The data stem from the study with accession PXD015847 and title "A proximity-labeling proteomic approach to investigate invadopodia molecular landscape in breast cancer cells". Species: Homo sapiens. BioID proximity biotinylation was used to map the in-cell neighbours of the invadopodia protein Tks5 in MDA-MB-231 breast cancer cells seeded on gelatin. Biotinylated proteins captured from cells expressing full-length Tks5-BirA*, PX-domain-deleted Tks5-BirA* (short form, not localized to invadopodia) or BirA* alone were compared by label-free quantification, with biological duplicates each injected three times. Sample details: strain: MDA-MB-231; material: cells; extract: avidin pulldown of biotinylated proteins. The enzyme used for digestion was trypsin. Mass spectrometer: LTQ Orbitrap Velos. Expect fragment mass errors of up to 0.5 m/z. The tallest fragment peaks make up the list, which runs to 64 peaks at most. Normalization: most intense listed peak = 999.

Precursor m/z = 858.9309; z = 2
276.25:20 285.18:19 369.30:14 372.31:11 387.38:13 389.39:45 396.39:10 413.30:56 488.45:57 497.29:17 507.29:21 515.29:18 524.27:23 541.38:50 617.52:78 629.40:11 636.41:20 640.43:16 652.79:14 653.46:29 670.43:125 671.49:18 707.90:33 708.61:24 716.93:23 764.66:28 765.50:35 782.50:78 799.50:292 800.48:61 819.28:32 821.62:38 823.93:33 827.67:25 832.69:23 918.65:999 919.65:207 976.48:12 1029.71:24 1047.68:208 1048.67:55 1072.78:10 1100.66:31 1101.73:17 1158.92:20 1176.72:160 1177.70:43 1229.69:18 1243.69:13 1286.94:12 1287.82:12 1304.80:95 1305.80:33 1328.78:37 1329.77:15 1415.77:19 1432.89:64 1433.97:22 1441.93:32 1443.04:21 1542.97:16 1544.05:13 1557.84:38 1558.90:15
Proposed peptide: (+57.02)-INQQEEPGFEVITR
Confidence in the match: 70%
Annotated peaks:
- y2, 276.25
- y3, 389.39
- b3, 413.30
- y4, 488.45
- b4, 541.38
- y5, 617.52
- b5-NH3, 653.46
- b5, 670.43
- b5 M+1, 671.49
- y12++, 716.93
- y6, 764.66
- b6-NH3, 782.50
- b6, 799.50
- b6 M+1, 800.48
- y7, 821.62
- y8, 918.65
- y8 M+1, 919.65
- y9-H2O, 1029.71
- y9, 1047.68
- y9 M+1, 1048.67
- b9, 1100.66
- b9 M+1, 1101.73
- y10, 1176.72
- y10 M+1, 1177.70
- b10, 1229.69
- y11, 1304.80
- y11 M+1, 1305.80
- b11, 1328.78
- b11 M+1, 1329.77
- y12, 1432.89
- y12 M+1, 1433.97
- b12, 1441.93
- b12 M+1, 1443.04